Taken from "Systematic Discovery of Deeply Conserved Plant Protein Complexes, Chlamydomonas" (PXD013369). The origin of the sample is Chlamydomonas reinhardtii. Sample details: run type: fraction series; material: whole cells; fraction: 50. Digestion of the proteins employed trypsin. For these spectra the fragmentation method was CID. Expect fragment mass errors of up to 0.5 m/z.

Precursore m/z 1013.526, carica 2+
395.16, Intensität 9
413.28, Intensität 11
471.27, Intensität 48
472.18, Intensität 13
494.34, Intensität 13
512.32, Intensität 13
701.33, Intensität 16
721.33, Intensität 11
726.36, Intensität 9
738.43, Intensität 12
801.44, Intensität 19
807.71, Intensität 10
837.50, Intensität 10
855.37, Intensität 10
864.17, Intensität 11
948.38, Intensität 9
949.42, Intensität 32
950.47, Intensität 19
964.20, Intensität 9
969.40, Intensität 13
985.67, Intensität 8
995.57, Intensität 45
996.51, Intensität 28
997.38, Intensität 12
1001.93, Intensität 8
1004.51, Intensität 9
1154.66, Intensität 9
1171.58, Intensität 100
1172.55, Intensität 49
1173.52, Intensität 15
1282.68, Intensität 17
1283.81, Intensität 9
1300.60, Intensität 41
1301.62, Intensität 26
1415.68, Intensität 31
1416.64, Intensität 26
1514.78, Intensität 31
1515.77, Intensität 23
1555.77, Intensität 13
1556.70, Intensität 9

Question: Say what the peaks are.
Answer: 471.27 [y(4)]; 801.44 [y(7)]; 1171.58 [y(11)]; 1300.60 [y(12)]; 1415.68 [y(13)]; 1514.78 [y(14)]; 807.71 [y(15)++]; 864.17 [y(16)++]; 964.20 [y(18)++]; 413.28 [b(4)]; 512.32 [b(5)]; 726.36 [b(7)]; 855.37 [b(8)]; 1555.77 [b(15)]; 1154.66 [y(11)-NH3]; 1282.68 [y(12)-H2O]; 395.16 [b(4)-H2O]; 494.34 [b(5)-H2O]; 837.50 [b(8)-H2O]; 1004.51 [p-H2O++]; 472.18 [y(4) isotope]; 1172.55 [y(11) isotope]; 1283.81 [y(12)-H2O isotope]; 1301.62 [y(12) isotope]; 1416.64 [y(13) isotope]; 1515.77 [y(14) isotope]; 1556.70 [b(15) isotope]

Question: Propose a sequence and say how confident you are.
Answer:
* VTVLVVDEPGTDNTDPAKR (0.99)

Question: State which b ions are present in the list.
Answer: b4, b5, b7, b8 and b15.